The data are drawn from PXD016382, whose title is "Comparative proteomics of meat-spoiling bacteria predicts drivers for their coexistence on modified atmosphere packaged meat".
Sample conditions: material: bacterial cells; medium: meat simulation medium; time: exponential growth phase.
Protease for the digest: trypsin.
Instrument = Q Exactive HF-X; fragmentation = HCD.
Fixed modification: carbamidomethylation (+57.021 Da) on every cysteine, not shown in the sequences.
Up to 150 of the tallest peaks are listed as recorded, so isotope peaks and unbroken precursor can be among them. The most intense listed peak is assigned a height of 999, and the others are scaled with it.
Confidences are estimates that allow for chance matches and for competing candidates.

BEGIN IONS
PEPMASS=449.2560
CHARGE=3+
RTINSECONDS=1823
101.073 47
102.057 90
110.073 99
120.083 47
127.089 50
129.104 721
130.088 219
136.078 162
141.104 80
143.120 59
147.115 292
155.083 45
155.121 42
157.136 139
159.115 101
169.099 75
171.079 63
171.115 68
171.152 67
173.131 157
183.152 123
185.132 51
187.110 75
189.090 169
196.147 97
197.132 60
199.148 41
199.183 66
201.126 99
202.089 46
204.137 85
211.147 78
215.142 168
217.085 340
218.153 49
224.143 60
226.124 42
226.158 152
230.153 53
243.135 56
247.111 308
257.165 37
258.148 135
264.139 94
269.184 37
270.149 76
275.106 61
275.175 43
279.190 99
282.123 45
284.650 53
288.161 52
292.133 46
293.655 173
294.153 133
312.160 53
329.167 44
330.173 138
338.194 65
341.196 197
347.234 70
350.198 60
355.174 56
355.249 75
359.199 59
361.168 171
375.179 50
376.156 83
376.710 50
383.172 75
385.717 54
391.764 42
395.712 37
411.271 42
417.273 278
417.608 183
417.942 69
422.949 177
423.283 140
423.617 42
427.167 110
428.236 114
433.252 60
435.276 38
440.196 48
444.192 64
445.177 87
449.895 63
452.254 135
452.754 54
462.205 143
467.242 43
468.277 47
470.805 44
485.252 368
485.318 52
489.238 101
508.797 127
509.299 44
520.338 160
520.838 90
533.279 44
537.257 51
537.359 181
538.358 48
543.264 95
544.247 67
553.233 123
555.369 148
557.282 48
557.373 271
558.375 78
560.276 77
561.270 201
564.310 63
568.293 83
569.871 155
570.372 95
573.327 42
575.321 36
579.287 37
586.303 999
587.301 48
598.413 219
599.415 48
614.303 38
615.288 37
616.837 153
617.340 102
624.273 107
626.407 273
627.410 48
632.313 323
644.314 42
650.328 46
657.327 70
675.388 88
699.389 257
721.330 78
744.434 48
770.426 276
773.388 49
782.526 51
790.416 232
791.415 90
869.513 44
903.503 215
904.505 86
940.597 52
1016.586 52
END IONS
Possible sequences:
  LSEIIDNKNTAK, 90%
Modifications: none
Elemental formula: C57H100N16O21
Calculated mass: 1344.7249 Da
Precursor mass error: +15.8 ppm
Matched intensity: 21%
Cleavages seen: 8 of 11
Organism: Carnobacterium divergens
Stretches of unproven order: N7-T10
Interpreted peaks:
147.12 → y(1)
218.15 → y(2)
675.39 → y(6)
338.19 → y(6)++
790.42 → y(7)
395.71 → y(7)++
903.50 → y(8)
452.25 → y(8)++
1016.59 → y(9)
508.80 → y(9)++
616.84 → y(11)++
201.13 → b(2)
330.17 → b(3)
129.10 → y(1)-H2O
130.09 → y(1)-NH3
773.39 → y(7)-NH3
564.31 → y(10)-H2O++
312.16 → b(3)-H2O
173.13 → a(2)
102.06 → Imm-E
452.75 → y(8)++ M+1
509.30 → y(9)++ M+1
617.34 → y(11)++ M+1
791.42 → y(7) M+1
904.51 → y(8) M+1
Likely interfering peptide: QYTSVAITGSHGK, 3+, precursor 450.24. Ions: y(2) 204.14, b(2) 292.13, y(3) 341.20, y(5) 485.25, b(5) 579.29, y(6) 586.30, b(6) 650.33, y(7) 699.39, y(8) 770.43